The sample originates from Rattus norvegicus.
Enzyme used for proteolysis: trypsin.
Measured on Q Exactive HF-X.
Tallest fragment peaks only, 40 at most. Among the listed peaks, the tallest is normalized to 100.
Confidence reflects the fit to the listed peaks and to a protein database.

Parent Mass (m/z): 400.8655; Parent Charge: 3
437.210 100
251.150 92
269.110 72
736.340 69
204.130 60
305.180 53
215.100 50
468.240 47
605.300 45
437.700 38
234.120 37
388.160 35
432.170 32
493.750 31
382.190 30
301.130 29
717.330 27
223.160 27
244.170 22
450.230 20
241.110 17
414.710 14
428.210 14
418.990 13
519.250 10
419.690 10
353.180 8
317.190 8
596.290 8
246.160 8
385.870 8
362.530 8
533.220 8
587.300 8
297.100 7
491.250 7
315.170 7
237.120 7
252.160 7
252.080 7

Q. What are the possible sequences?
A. DVLHMHYTGK
Certainty: 99%

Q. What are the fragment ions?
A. 204.130 y2; 215.100 b2; 305.180 y3; 382.190 LHM internal; 432.170 MHY internal; 437.210 y7++; 450.230 y4-H2O; 468.240 y4; 493.750 y8++; 519.250 LHMH internal; 587.300 y5-H2O; 596.290 b5; 605.300 y5; 736.340 y6